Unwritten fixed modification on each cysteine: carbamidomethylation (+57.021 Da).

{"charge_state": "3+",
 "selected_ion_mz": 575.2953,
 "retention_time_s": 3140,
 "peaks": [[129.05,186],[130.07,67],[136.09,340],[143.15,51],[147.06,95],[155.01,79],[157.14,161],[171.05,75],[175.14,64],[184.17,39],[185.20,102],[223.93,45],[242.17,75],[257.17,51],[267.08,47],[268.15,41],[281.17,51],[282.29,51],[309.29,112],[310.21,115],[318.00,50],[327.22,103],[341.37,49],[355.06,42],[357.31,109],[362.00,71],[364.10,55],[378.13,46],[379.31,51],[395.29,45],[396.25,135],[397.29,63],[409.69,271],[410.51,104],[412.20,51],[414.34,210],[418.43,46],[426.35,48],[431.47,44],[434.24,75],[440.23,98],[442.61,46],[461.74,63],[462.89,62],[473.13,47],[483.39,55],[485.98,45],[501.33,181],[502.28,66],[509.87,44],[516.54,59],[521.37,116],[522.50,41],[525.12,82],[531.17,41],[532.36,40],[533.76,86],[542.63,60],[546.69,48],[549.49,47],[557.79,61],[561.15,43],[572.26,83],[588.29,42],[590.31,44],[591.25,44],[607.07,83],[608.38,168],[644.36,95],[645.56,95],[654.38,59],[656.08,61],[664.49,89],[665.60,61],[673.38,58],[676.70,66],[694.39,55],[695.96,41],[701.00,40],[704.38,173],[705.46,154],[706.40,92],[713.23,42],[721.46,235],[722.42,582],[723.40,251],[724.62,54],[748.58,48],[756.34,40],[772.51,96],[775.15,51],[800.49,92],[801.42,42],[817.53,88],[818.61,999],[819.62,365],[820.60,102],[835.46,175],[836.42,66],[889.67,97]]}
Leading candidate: SPPNPDNIAPGYSGPLK
Est. probability: 0.99
Modifications: none
Chemical formula: C77H118N20O25
Calculated mass: 1722.8577 Da
Matched intensity: 48%
Bonds covered: 13 of 16
From protein: Myozenin-2 (MYOZ2, Q9NPC6)
Position in protein: 116-132
Explained peaks:
136.09: imm(Y)
147.06: y1
157.14: a2
185.20: b2
282.29: b3
357.31: y3
396.25: b4
414.34: y4
483.39: y5-18
501.33: y5
590.31: b6-18
608.38: b6
664.49: y6
704.38: b7-18 or y7-17
721.46: y7
722.42: b7
723.40: b7 M+1
800.49: y8-18
801.42: y8-18 M+1
818.61: y8
819.62: y8 M+1
835.46: b8
836.42: b8 M+1
889.67: y9

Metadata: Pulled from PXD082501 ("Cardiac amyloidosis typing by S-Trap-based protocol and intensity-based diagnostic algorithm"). In terms of species, the sample is from Homo sapiens. The sample: material: endomyocardial biopsy, amyloid-rich microdissected area; clinical group: cardiac amyloidosis; extract: S-Trap tryptic digest. Proteolytic enzyme: trypsin. Acquisition: HCD on Orbitrap Fusion. Fragments were measured at unit resolution, so match them within 0.5 m/z.